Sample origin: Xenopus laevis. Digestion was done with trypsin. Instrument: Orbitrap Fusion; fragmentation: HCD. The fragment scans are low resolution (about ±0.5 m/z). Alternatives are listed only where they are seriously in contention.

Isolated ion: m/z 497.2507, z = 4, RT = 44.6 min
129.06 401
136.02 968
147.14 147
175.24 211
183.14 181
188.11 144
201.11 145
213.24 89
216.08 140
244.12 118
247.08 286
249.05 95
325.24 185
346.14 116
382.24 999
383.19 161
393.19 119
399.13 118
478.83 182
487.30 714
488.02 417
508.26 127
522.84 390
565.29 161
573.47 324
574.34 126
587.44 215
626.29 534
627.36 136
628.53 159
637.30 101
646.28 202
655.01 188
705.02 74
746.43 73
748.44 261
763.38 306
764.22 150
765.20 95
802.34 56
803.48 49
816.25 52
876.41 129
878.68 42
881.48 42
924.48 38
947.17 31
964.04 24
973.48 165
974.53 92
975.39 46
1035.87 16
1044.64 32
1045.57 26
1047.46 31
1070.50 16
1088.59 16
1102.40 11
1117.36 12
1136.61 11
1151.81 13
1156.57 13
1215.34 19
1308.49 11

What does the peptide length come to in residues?
18 amino acid residues.

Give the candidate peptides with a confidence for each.
NTFDSIYTAPLHGGLHSR (99%)

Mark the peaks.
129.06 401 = ?
136.02 968 = imm Y
147.14 147 = ?
175.24 211 = y1
183.14 181 = ?
188.11 144 = a2
201.11 145 = ?
213.24 89 = ?
216.08 140 = b2
244.12 118 = y2-H2O
247.08 286 = ?
249.05 95 = ?
325.24 185 = y9(3+)
346.14 116 = b3-NH3
382.24 999 = ?
383.19 161 = ?
393.19 119 = ?
399.13 118 = y3
478.83 182 = ?
487.30 714 = y9(2+)
488.02 417 = ?
508.26 127 = ?
522.84 390 = y10(2+)
565.29 161 = b5
573.47 324 = y11(2+)
574.34 126 = ?
587.44 215 = ?
626.29 534 = y6
627.36 136 = y6+i
628.53 159 = ?
637.30 101 = ?
646.28 202 = y12-NH3(2+) or y12-H2O(2+)
655.01 188 = y12(2+)
705.02 74 = ?
746.43 73 = ?
748.44 261 = ?
763.38 306 = y7
764.22 150 = y7+i
765.20 95 = ?
802.34 56 = ?
803.48 49 = ?
816.25 52 = ?
876.41 129 = y8
878.68 42 = ?
881.48 42 = ?
924.48 38 = b8-H2O
947.17 31 = ?
964.04 24 = ?
973.48 165 = y9
974.53 92 = y9+i
975.39 46 = ?
1035.87 16 = ?
1044.64 32 = y10
1045.57 26 = y10+i
1047.46 31 = ?
1070.50 16 = ?
1088.59 16 = ?
1102.40 11 = ?
1117.36 12 = ?
1136.61 11 = ?
1151.81 13 = ?
1156.57 13 = ?
1215.34 19 = ?
1308.49 11 = ?

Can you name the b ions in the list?
b2 and b5.